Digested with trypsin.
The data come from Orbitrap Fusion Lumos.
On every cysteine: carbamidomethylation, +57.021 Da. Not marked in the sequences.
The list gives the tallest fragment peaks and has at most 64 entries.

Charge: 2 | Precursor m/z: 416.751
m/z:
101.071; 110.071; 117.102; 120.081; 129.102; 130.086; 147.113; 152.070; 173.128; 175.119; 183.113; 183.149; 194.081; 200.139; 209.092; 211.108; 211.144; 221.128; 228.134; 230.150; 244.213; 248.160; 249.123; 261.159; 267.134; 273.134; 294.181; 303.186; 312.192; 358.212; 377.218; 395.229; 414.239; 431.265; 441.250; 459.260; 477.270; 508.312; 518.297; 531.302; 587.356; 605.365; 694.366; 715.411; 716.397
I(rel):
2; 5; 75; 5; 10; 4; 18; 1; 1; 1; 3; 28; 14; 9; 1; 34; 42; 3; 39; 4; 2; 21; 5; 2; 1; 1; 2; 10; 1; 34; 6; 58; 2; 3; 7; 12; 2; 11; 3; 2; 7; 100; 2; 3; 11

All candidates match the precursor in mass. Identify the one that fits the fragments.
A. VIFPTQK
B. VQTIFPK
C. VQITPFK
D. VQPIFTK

Best fit: D
Matched b and y fragment ions: 1 for A, 4 for B, 5 for C and 7 for D.

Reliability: very high
Peak identities:
  147.11 y1+
  248.16 y2+
  395.23 y3+
  508.31 y4+
  605.37 y5+
  303.19 y5++
  228.13 b2+
  129.10 y1-H2O+
  130.09 y1-NH3+
  230.15 y2-H2O+
  377.22 y3-H2O+
  587.36 y5-H2O+
  294.18 y5-H2O++
  715.41 y6-H2O+
  716.40 y6-NH3+
  358.21 y6-H2O++
  211.11 b2-NH3+
  200.14 a2+
  183.15 internal PI-CO
  211.14 internal PI
  221.13 internal FT-CO
  249.12 internal FT
  261.16 internal IF
  459.26 internal PIFT
  101.07 Q immonium
  120.08 F immonium